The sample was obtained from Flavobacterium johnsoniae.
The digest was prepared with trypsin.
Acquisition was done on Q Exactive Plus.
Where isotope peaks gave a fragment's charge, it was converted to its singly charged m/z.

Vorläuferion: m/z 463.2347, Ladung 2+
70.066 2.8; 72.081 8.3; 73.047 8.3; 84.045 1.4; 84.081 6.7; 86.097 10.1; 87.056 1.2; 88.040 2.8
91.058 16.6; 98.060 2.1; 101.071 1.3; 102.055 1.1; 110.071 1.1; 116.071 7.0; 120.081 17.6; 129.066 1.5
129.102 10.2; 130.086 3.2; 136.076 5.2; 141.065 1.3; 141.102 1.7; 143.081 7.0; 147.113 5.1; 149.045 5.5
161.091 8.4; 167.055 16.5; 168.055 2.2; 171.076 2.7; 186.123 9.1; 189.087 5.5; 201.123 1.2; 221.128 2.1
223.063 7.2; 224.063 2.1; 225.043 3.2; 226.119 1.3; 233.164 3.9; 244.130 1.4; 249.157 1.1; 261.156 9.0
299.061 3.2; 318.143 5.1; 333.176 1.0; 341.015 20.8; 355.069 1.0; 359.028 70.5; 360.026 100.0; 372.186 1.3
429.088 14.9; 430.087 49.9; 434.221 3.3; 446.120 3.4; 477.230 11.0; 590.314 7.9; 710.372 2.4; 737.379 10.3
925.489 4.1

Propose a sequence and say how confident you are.
STFLSENK
P(correct): 99%

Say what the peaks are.
imm. E-H2O: 84.045
imm. K-NH3: 84.081
imm. L/I: 86.097
imm. N: 87.056
imm. E: 102.055
imm. F: 120.081
y1-H2O: 129.102
y1-NH3: 130.086
y1: 147.113
a2: 161.091
b2-H2O: 171.076
b2: 189.087
y2-NH3: 244.130
y2: 261.156
b3-H2O: 318.143
y3-H2O: 372.186
y4: 477.230
y5: 590.314
y6: 737.379

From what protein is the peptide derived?
Peptidase family M48 (SAMN05444388_115108, A0A1M5V2M0), residues 45 to 52.

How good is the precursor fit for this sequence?
Using the theoretical m/z of 463.2349, one obtains an error of -0.4 ppm.